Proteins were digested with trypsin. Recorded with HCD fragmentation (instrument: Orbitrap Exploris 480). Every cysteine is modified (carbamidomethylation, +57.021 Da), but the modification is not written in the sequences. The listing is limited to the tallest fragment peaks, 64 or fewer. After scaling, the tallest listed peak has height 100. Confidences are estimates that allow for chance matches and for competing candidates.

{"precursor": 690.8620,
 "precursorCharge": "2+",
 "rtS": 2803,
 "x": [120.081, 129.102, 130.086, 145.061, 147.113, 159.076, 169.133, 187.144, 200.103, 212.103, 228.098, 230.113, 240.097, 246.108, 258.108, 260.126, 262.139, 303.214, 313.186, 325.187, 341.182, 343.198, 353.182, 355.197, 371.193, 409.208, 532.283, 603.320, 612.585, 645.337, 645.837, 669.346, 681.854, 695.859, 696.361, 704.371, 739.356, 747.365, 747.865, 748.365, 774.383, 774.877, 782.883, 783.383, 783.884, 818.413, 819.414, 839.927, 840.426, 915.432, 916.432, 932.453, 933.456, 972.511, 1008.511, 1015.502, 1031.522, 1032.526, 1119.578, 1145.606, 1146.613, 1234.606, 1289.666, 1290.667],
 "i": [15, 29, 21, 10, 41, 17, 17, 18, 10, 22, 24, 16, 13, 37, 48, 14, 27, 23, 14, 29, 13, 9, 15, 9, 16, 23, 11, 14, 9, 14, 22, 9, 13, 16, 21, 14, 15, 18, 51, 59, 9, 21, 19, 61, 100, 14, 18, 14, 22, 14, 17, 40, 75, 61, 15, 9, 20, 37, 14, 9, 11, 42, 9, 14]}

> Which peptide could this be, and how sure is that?
TGTIIRTNDFDK 0.99

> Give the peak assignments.
b9 972.511 | b11 1234.606 | y1 147.113 | y1-18 129.102 | y2 262.139 | y3 409.208 | y1-17 130.086 | b2 159.076 | y8 1008.511 | imm. F 120.081 | b10 1119.578 | b6-17^2 313.186 | b3 260.126 | precursor-18^2 681.854 | b4-18 355.197

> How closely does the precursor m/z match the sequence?
Calculated m/z 690.8595 implies an error of +3.6 ppm.

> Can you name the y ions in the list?
y1, y2, y3 and y8.

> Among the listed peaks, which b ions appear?
b2, b3, b9, b10 and b11.

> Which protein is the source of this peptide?
Protein 4.1 homolog isoform X1 (LOC113494423, A0A7E5VJS5), residues 2458 to 2469.